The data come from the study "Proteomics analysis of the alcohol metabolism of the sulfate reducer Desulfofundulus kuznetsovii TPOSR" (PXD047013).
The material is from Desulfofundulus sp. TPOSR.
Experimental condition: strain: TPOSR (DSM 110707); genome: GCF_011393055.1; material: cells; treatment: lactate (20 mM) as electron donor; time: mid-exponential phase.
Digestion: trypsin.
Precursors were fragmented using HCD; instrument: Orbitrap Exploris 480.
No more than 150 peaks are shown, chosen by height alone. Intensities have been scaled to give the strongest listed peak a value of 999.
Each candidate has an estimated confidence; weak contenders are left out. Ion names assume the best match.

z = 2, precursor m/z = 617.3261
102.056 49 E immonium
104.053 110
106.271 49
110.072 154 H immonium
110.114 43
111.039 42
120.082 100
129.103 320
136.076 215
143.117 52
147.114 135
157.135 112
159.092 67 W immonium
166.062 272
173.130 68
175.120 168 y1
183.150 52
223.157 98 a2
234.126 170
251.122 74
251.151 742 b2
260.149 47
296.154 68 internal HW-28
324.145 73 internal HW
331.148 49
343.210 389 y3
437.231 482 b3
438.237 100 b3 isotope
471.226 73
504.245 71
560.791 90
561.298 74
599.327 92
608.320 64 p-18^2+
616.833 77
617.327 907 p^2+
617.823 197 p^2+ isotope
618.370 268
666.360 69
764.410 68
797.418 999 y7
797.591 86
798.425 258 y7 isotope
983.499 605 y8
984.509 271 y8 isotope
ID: IHWPLEDPAR
Posterior probability: 0.99
PTMs: none; Molecular formula: C57H84N16O15; Bonds covered: 4 of 9